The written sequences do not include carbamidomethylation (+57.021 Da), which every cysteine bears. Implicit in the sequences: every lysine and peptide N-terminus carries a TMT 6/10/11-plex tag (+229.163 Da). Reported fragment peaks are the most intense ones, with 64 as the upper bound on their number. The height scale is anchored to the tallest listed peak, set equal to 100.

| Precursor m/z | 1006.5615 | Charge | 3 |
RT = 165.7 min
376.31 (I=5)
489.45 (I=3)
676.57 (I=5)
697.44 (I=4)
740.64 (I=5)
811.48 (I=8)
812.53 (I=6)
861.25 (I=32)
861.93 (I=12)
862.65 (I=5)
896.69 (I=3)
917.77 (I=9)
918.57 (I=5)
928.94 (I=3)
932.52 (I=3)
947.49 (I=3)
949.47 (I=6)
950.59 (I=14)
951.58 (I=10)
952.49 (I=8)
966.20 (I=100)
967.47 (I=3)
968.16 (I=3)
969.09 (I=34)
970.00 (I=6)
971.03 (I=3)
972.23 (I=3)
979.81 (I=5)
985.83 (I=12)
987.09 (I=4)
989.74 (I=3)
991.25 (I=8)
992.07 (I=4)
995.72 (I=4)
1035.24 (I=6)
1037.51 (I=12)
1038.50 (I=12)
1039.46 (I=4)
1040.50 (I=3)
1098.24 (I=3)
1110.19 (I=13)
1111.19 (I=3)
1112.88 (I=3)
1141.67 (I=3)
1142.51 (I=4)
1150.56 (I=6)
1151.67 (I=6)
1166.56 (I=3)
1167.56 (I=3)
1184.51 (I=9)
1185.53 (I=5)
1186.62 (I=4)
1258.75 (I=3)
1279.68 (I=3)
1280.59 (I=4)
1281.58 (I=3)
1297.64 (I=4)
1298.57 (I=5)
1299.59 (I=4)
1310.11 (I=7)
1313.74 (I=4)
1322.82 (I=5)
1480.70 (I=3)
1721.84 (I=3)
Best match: LQLLNPEIEAEQILM(+15.99)SPNSYIK 0.90
Elemental formula: C130[13C]8H227N29[15N]2O41S
Error: +2.2 ppm
Bond coverage: 8 of 21
Species: Homo sapiens
Order not shown by the fragments: L1-L4, P6-I8, A10-I13, M15-S16, P17-I21
Ion assignments:
* 376.31 = y1+ +K
* 950.59 = y6+
* 1184.51 = y8+ +M(+15.99)S
* 1297.64 = y9+ +L
* 697.44 = b4+
* 811.48 = b5+ +N
* 1150.56 = b8+ +PEI
* 1279.68 = b9+ +E
* 861.25 = b13++
* 917.77 = b14++ +L
* 932.52 = y6-H2O+
* 1166.56 = y8-H2O+
* 1280.59 = y9-NH3+
* 1721.84 = y13-NH3+
* 991.25 = y15++ or b15++
* 1037.51 = y7+ or b7+
* 812.53 = b5+ 13C
* 951.58 = y6+ 13C
* 1185.53 = y8+ 13C
* 1281.58 = y9-NH3+ 13C

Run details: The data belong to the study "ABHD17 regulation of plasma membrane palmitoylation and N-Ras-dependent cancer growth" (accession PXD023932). The sample was taken from Homo sapiens. Recorded for this sample: strain: OCI-AML3; material: cells. For digestion, trypsin was used. The method of fragmentation was CID. MS2 resolution: low (0.5 m/z tolerance).